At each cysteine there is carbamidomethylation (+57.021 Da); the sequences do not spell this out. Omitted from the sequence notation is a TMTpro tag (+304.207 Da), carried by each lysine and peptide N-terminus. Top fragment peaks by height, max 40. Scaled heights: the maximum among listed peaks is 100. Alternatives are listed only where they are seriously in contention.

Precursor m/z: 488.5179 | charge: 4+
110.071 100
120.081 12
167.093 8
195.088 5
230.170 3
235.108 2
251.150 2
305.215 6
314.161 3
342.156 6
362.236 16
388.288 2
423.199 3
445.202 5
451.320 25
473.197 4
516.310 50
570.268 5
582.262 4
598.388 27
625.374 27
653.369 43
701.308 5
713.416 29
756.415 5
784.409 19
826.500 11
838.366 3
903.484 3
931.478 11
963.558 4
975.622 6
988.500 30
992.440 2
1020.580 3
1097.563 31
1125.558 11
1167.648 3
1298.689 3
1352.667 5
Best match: GPGHMFGHLDFK [confident]
Calculated monoisotopic mass: 1950.0431 Da
Share of listed intensity explained: 92%
Cleavages seen: 10 of 11
Neutral mass: 1950.042 Da
Interpreted peaks: 110.071 -> imm. H, 120.081 -> imm. F, 167.093 -> int GH-CO, 195.088 -> int GH, 251.150 -> int HL, 305.215 -> tag ion, 342.156 -> int FGH, 362.236 -> b1, 423.199 -> int GHLD, 451.320 -> y1, 473.197 -> int GHMF, 516.310 -> b3, 598.388 -> y2, 625.374 -> a4, 653.369 -> b4, 713.416 -> y3, 756.415 -> a5, 784.409 -> b5, 826.500 -> y4, 903.484 -> a6, 931.478 -> b6, 963.558 -> y5, 988.500 -> b7, 1020.580 -> y6, 1097.563 -> a8, 1125.558 -> b8, 1167.648 -> y7, 1298.689 -> y8

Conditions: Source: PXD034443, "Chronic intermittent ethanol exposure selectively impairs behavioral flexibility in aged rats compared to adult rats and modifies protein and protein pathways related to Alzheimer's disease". The sample was taken from Rattus norvegicus. Sample conditions: material: hippocampus; time: aged (70 weeks old at start); tmt mix: ethanol gavage and water gavage rats; fraction: 12. enzyme=trypsin. Recorded on Q Exactive HF.